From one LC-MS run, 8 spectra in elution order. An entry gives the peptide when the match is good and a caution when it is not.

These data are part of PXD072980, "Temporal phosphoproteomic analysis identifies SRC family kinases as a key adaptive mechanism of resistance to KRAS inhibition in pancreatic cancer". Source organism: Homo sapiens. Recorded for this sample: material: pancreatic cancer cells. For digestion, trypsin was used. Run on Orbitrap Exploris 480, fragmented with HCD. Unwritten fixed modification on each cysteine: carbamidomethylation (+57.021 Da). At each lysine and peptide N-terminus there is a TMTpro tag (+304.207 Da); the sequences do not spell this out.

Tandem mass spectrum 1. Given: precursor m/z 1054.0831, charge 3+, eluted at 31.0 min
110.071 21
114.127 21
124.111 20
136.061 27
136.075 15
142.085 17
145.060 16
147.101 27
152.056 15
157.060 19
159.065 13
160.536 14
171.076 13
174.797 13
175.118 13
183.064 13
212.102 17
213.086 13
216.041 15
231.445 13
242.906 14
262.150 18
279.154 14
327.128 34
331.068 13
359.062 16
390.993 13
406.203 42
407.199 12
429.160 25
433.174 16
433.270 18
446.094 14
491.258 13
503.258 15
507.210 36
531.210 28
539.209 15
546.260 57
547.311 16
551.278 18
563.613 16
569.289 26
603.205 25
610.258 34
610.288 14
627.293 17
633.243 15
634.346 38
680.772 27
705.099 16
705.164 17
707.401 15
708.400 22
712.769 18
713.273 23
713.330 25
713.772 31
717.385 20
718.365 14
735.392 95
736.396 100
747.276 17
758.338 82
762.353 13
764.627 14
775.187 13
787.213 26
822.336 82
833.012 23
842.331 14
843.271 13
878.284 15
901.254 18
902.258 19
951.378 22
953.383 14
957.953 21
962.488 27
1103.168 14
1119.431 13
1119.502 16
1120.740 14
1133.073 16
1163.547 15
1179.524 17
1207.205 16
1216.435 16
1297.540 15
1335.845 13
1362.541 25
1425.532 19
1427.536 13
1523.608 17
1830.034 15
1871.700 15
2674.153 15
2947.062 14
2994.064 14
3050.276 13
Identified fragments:
| m/z | ion |
|---|---|
| 136.075 | Y immonium |
| 175.118 | y1 |
| 216.041 | Y(ph) immonium |
| 262.150 | y2 |
| 327.128 | internal PND |
| 406.203 | y4 |
| 429.160 | internal PESD |
| 433.270 | b1 |
| 446.094 | internal SDY[+79.9663] |
| 546.260 | y6-64 |
| 547.311 | b2 |
| 603.205 | internal PNDM[+15.9949]E |
| 610.258 | y6 |
| 634.346 | b3 |
| 680.772 | y13-64^2+ |
| 707.401 | a4 |
| 712.769 | y13^2+ |
| 713.273 | y13^2+ M+1 |
| 713.772 | y13^2+ M+2 |
| 717.385 | b4-18 |
| 718.365 | b4-17 |
| 735.392 | b4 |
| 758.338 | y8-64 |
| 787.213 | internal PESDY[+79.9663]D |
| 822.336 | y8 |
| 951.378 | y9 |
| 1163.547 | b8 |
Interpretation: QNSTPESDY[+79.9663]DNTPNDM[+15.9949]EPDGM[+15.9949]GSSR
Estimated confidence: strong
Other candidates: QNSTPESDYDNT[+79.9663]PNDM[+15.9949]EPDGM[+15.9949]GSSR (very weak)
Formula: C115[13C]7H188N33[15N]2O57PS2
Calculated mass: 3159.2243 Da
Protein: ARF GTPase-activating protein GIT2 (GIT2, Q14161)

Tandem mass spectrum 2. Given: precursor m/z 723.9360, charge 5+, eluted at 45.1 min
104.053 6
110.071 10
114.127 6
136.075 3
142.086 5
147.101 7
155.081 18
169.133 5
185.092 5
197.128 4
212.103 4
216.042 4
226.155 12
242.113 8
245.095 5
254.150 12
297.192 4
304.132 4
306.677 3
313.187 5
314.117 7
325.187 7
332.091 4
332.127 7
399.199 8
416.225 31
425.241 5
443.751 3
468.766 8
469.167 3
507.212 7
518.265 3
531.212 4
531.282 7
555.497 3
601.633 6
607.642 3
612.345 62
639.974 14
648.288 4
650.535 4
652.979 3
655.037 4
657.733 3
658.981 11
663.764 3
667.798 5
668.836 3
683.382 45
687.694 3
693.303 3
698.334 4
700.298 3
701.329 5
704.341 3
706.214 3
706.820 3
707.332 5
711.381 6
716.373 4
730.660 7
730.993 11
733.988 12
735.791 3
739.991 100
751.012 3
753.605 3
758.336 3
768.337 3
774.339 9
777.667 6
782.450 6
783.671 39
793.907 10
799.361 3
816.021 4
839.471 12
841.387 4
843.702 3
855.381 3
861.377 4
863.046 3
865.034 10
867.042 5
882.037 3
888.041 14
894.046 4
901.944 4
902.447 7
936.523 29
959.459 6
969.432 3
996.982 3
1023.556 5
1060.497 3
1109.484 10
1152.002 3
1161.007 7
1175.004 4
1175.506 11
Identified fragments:
| m/z | ion |
|---|---|
| 104.053 | M immonium |
| 110.071 | H immonium |
| 136.075 | Y immonium |
| 155.081 | internal PG |
| 169.133 | internal PV-28 |
| 185.092 | internal SP |
| 197.128 | internal PV |
| 216.042 | Y(ph) immonium |
| 242.113 | internal SPG |
| 245.095 | internal PM[+15.9949] |
| 254.150 | internal PGV |
| 306.677 | y6^2+ |
| 314.117 | internal PM[+15.9949]S-18 |
| 325.187 | internal PGVA |
| 332.127 | internal PM[+15.9949]S |
| 399.199 | y4-17 |
| 416.225 | y4 |
| 425.241 | b5^2+ |
| 468.766 | y10^2+ |
| 469.167 | internal HTDD |
| 531.282 | b7^2+ |
| 601.633 | b14^3+ |
| 612.345 | y6 |
| 639.974 | b15^3+ |
| 658.981 | b16^3+ |
| 668.836 | b10^2+ |
| 683.382 | y7 |
| 704.341 | prec-98^5+ |
| 716.373 | b11-18^2+ |
| 739.991 | b17^3+ |
| 782.450 | y8 |
| 783.671 | b18^3+ |
| 793.907 | b12^2+ |
| 816.021 | b19^3+ |
| 839.471 | y9 |
| 865.034 | b20^3+ |
| 894.046 | b21^3+ |
| 901.944 | b14^2+ |
| 902.447 | b14^2+ M+1 |
| 936.523 | y10 |
| 959.459 | b15^2+ |
| 1023.556 | y11 |
| 1109.484 | b17^2+ |
| 1175.004 | b18^2+ |
| 1175.506 | b18^2+ M+1 |
Interpretation: GGHHRPDSSTLHTDDGY[+79.9663]MPM[+15.9949]SPGVAPVPSGR
Estimated confidence: strong
Other candidates: GGHHRPDSSTLHTDDGY[+79.9663]M[+15.9949]PMSPGVAPVPSGR (very weak)
Formula: C143[13C]7H233N44[15N]2O52PS2
Calculated mass: 3614.6357 Da
Protein: Insulin receptor substrate 1 (IRS1, P35568)

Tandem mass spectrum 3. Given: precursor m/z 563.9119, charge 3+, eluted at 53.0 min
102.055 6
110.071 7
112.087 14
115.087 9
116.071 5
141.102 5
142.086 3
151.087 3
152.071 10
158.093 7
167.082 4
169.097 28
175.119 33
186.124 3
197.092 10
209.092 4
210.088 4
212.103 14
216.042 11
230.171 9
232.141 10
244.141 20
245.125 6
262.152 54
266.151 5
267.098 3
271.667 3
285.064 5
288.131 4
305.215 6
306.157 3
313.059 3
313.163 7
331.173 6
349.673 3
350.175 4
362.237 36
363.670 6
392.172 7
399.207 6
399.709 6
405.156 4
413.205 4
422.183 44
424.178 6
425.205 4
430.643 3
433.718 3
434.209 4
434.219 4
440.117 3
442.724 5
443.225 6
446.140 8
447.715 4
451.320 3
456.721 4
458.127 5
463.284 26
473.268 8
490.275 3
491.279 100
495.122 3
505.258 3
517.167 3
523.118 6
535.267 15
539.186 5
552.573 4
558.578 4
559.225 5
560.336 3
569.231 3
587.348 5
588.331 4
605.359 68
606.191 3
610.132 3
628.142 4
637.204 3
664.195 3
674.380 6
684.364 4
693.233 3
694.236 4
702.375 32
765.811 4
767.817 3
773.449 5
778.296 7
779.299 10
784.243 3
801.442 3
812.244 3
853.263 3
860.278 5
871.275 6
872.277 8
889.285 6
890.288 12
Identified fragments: -
Interpretation: unidentified

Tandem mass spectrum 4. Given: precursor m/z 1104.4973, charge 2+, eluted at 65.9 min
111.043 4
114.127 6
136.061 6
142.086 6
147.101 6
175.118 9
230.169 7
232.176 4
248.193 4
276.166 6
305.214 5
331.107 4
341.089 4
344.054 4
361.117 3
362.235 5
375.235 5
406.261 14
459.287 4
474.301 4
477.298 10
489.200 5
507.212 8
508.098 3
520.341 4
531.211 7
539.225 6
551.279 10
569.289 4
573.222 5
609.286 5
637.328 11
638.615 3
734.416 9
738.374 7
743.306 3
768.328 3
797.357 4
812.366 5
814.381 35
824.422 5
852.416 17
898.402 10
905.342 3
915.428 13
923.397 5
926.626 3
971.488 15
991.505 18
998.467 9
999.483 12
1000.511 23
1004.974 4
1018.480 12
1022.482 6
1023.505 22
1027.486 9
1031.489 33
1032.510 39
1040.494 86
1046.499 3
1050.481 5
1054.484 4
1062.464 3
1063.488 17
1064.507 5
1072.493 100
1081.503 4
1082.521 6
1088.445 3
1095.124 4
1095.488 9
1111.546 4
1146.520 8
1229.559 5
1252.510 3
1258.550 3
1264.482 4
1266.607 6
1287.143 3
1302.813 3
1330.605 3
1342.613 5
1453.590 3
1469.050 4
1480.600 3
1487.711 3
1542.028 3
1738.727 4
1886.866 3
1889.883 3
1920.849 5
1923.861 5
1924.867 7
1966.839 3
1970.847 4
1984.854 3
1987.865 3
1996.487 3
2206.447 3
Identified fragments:
| m/z | ion |
|---|---|
| 175.118 | y1 |
| 276.166 | y2 |
| 305.214 | whole tag |
| 375.235 | y3 |
| 406.261 | b1 |
| 459.287 | b2-18 |
| 474.301 | y4 |
| 477.298 | b2 |
| 539.225 | internal PY[+79.9663]VV |
| 637.328 | b3 |
| 738.374 | b4 |
| 797.357 | y6-17 |
| 814.381 | y6 |
| 824.422 | a5 |
| 852.416 | b5 |
| 898.402 | y7-17 |
| 915.428 | y7 |
| 971.488 | a6 |
| 998.467 | y8-64 |
| 999.483 | b6 |
| 1062.464 | y8 |
| 1072.493 | prec-64^2+ |
| 1082.521 | b7-64 |
| 1095.488 | prec-18^2+ |
| 1146.520 | b7 |
| 1229.559 | b8-64 |
| 1330.605 | b9-64 |
| 1453.590 | y11-17 |
| 1738.727 | y14-64 |
Interpretation: TACTNFM[+15.9949]M[+15.9949]TPY[+79.9663]VVTR
Estimated confidence: very strong
Other candidates: none close
Formula: C85[13C]7H148N21[15N]2O31PS3
Calculated mass: 2206.9787 Da
Protein: Mitogen-activated protein kinase 9 (MAPK9, P45984)

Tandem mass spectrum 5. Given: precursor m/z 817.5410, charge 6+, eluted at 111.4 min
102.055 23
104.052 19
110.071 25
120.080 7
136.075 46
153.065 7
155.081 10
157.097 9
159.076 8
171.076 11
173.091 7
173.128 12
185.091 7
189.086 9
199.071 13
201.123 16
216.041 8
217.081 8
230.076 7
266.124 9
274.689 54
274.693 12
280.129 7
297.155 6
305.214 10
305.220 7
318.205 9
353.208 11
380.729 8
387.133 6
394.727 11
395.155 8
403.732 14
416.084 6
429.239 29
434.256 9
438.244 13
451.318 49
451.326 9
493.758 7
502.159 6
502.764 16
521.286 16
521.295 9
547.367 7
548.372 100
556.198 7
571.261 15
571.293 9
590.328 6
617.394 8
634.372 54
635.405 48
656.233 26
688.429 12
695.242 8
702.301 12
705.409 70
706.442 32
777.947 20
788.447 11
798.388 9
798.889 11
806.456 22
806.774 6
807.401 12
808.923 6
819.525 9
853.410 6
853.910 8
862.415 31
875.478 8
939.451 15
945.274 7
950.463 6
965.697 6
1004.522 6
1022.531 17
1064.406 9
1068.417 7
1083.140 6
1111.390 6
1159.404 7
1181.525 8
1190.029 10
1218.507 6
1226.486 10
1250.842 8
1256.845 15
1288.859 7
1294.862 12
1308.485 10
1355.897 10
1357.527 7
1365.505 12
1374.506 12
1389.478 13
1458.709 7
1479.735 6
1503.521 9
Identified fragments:
| m/z | ion |
|---|---|
| 102.055 | E immonium |
| 104.052 | M immonium |
| 110.071 | H immonium |
| 120.080 | F immonium |
| 136.075 | Y immonium |
| 155.081 | internal PG |
| 157.097 | internal PS-28 |
| 159.076 | internal SA |
| 171.076 | internal TS-18 |
| 173.091 | internal AT |
| 173.128 | internal SL-28 |
| 185.091 | internal PS |
| 189.086 | internal TS |
| 199.071 | internal SE-18 |
| 201.123 | internal SL |
| 216.041 | Y(ph) immonium |
| 217.081 | internal SE |
| 230.076 | internal DN |
| 266.124 | internal HQ |
| 274.689 | y2^2+ |
| 305.214 | whole tag |
| 318.205 | y3^2+ |
| 387.133 | internal PCE |
| 434.256 | b1 |
| 451.318 | y1 |
| 502.159 | internal PCED |
| 521.286 | b2 |
| 548.372 | y2 |
| 617.394 | y3-18 |
| 634.372 | b3 |
| 635.405 | y3 |
| 656.233 | internal PGPCED |
| 688.429 | y4-18 |
| 705.409 | b4 |
| 706.442 | y4 |
| 788.447 | b5-18 |
| 798.388 | b12^2+ |
| 798.889 | b12^2+ M+1 |
| 806.456 | b5 |
| 819.525 | y5 |
| 853.410 | b13-18^2+ |
| 853.910 | b13-17^2+ |
| 862.415 | b13^2+ |
| 875.478 | b6-18 |
| 939.451 | b15^2+ |
| 1004.522 | b7-18 |
| 1022.531 | b7 |
| 1181.525 | b19-17^2+ |
| 1190.029 | b19^2+ |
| 1458.709 | b11 |
Interpretation: ESLATSEMSAFHQPGPCEDPSCLTHGDYY[+79.9663]DNLSLASPK
Estimated confidence: weak
Other candidates: ESLATSEMSAFHQPGPCEDPSCLTHGDY[+79.9663]YDNLSLASPK (very weak); ESLATSEMSAFHQPGPCEDPSCLTHGDYYDNLS[+79.9663]LASPK (very weak)
Protein: LIM domain-containing protein 1 (LIMD1, Q9UGP4)

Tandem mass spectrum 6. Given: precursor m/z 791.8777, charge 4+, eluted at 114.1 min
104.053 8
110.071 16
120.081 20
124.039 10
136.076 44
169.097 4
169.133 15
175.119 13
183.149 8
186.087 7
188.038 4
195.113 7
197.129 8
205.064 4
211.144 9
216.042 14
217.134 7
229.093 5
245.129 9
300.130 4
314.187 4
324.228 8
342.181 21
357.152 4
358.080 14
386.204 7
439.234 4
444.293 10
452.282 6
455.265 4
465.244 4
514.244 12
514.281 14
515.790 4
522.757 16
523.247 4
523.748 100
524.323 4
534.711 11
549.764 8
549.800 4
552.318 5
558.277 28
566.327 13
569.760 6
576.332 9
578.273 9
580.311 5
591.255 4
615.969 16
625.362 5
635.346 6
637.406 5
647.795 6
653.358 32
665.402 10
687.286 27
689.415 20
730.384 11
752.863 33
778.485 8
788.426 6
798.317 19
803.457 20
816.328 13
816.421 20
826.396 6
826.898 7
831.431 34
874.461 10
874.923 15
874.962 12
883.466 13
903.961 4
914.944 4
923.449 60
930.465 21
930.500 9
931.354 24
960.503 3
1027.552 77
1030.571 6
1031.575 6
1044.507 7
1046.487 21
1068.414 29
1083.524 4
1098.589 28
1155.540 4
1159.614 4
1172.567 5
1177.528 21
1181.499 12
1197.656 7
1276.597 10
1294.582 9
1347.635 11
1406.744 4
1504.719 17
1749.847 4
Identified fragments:
| m/z | ion |
|---|---|
| 104.053 | M immonium |
| 110.071 | H immonium |
| 120.081 | F immonium |
| 136.076 | Y immonium |
| 175.119 | y1 |
| 183.149 | internal PI-28 |
| 186.087 | internal NA |
| 195.113 | internal PP |
| 205.064 | internal GM[+15.9949] |
| 211.144 | internal PI |
| 216.042 | Y(ph) immonium |
| 217.134 | internal PF-28 |
| 229.093 | internal NN |
| 245.129 | internal PF |
| 300.130 | internal NNA |
| 324.228 | internal PII |
| 342.181 | internal PPF |
| 357.152 | internal NNAG |
| 439.234 | internal PPFP |
| 452.282 | b1 |
| 455.265 | internal PFPI |
| 534.711 | y8^2+ |
| 552.318 | internal PPFPI |
| 566.327 | b2 |
| 591.255 | y9^2+ |
| 615.969 | y15^3+ |
| 625.362 | a3 |
| 635.346 | b3-18 |
| 647.795 | y10^2+ |
| 653.358 | b3 |
| 665.402 | internal PPFPII |
| 687.286 | y5 |
| 752.863 | y12^2+ |
| 788.426 | a4 |
| 798.317 | y6-18 |
| 816.328 | y6 |
| 816.421 | b4 |
| 826.396 | y13^2+ |
| 826.898 | y13^2+ M+1 |
| 874.923 | y14^2+ |
| 914.944 | y15-17^2+ |
| 923.449 | y15^2+ |
| 930.465 | b5 |
| 931.354 | y7 |
| 1044.507 | b6 |
| 1068.414 | y8 |
| 1155.540 | b8-17 |
| 1172.567 | b8 |
| 1181.499 | y9 |
| 1294.582 | y10 |
| 1504.719 | y12 |
Interpretation: FNSYNNAGM[+15.9949]PPFPIIIHDEPTY[+79.9663]AR
Estimated confidence: very strong
Other candidates: none close
Formula: C135[13C]7H208N33[15N]2O43PS
Calculated mass: 3163.4799 Da
Protein: Inactive tyrosine-protein kinase PEAK1 (PEAK1, Q9H792)

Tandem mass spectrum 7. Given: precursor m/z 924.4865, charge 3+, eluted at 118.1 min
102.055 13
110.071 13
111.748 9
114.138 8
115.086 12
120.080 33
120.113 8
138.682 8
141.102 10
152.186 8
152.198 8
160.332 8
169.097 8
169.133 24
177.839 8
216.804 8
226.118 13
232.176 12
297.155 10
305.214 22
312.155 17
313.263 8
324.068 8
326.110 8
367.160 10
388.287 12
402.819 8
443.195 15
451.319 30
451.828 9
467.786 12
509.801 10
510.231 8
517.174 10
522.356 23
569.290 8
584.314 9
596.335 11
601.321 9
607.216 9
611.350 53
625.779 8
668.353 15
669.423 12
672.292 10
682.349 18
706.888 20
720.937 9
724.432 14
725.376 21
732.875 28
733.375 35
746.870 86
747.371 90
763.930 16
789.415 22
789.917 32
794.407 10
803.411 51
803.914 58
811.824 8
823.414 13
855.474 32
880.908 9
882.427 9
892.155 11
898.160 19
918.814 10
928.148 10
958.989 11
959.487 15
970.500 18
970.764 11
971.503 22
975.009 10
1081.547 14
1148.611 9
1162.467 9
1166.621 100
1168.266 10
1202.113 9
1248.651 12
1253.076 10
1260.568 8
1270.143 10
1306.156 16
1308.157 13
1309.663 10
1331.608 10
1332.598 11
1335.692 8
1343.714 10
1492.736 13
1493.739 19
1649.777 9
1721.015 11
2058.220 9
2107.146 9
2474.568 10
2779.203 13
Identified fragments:
| m/z | ion |
|---|---|
| 102.055 | E immonium |
| 305.214 | whole tag |
| 312.155 | internal PVD |
| 443.195 | internal PVDM |
| 451.319 | y1 |
| 611.350 | y2 |
| 682.349 | b5^2+ |
| 724.432 | y3 |
| 746.870 | b6^2+ |
| 747.371 | b6^2+ M+1 |
| 794.407 | b7-18^2+ |
| 803.411 | b7^2+ |
| 803.914 | b7^2+ M+1 |
| 855.474 | y4 |
| 918.814 | prec-17^3+ |
| 958.989 | b10^2+ |
| 959.487 | b10^2+ M+1 |
| 970.500 | y5 |
| 1148.611 | y7-18 |
| 1166.621 | y7 |
| 1492.736 | b6 |
| 1493.739 | b6 M+1 |
Interpretation: YKY[+79.9663]GYEIPVDMLCK
Estimated confidence: moderate
Other candidates: YKYGY[+79.9663]EIPVDMLCK (very weak)
Protein: Proteasome subunit alpha type-6 (PSMA6, P60900)

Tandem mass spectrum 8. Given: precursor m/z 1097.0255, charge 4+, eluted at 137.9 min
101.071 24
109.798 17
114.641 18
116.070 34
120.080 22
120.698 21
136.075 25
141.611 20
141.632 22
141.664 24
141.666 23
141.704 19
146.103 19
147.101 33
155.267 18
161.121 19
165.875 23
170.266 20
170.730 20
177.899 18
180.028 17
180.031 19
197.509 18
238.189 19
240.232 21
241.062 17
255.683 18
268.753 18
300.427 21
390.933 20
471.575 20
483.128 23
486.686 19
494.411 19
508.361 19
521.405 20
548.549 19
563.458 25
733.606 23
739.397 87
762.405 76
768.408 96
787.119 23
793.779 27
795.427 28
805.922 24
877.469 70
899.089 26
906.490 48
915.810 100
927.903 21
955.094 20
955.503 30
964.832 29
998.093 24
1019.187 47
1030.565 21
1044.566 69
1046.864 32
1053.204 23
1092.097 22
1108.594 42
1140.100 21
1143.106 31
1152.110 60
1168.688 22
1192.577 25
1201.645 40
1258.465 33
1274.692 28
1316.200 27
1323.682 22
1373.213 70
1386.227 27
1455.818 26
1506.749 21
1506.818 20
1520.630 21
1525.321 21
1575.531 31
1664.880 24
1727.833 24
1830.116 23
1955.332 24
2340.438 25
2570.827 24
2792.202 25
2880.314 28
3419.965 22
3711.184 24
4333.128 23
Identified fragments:
| m/z | ion |
|---|---|
| 101.071 | Q immonium |
| 116.070 | y1 |
| 120.080 | F immonium |
| 136.075 | Y immonium |
| 739.397 | b13^3+ |
| 768.408 | b14^3+ |
| 877.469 | b17^3+ |
| 906.490 | b10^2+ |
| 915.810 | b18^3+ |
| 964.832 | b19^3+ |
| 1044.566 | b12^2+ |
| 1108.594 | b13^2+ |
| 1143.106 | b14-18^2+ |
| 1152.110 | b14^2+ |
| 1201.645 | b15^2+ |
| 1373.213 | b18^2+ |
Interpretation: EKAEERPTFDYLQSVLDDFY[+79.9663]TATEGQYQQQP
Estimated confidence: weak
Other candidates: EKAEERPTFDYLQSVLDDFYTATEGQY[+79.9663]QQQP (weak)
Protein: Tyrosine-protein kinase Lyn (LYN, P07948)